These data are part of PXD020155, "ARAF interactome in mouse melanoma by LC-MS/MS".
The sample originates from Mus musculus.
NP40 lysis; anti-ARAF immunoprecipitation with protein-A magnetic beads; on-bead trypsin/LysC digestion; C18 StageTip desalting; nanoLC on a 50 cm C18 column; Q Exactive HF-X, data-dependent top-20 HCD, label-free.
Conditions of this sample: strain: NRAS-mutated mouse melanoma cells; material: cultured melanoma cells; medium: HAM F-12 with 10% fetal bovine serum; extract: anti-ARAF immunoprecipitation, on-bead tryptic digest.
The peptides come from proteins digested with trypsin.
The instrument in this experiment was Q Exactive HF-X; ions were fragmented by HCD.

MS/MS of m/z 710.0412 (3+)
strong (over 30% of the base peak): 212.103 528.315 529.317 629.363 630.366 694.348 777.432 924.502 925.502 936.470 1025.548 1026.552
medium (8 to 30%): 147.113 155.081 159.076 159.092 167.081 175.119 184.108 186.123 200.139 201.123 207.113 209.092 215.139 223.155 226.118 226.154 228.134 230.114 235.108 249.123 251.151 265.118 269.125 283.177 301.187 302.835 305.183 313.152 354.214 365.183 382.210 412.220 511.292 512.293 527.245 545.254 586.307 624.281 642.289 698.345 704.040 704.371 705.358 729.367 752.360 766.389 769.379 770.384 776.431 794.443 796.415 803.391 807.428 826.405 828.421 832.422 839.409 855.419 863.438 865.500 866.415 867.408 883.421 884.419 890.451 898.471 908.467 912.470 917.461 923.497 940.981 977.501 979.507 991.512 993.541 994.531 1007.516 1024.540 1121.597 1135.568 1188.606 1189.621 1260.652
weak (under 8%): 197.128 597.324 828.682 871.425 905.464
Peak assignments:
* 147.113 = y1
* 159.092 = imm W
* 305.183 = y3
* 629.363 = y6-H2O
* 630.366 = y6-NH3
* 694.348 = b5
* 704.040 = p-H2O³⁺
* 704.371 = p-NH3³⁺
* 776.431 = y7-H2O
* 777.432 = y7-NH3
* 794.443 = y7
* 807.428 = b6
* 865.500 = y8
* 912.470 = b15²⁺
* 936.470 = b7
* 940.981 = b16²⁺
* 977.501 = y17-H2O²⁺
* 991.512 = b17²⁺
* 993.541 = y9
* 1007.516 = b8
* 1121.597 = y10
* 1135.568 = b9
Top candidate: RWFGFLEAQQAFRSVGTK
Estimated probability: 99%
Precursor error: +0.2 ppm
Explained intensity: 25%
Bond coverage: 10 of 17
Measured neutral mass: 2127.102 Da
Residues the ladder does not order: R1-F5, F12-V15
Likely co-fragmented peptide: GTAYTFFTPGNLK (2+, m/z 708.86): b2 159.076, b3 230.114, y5 528.315, y8 923.497, y9 1024.540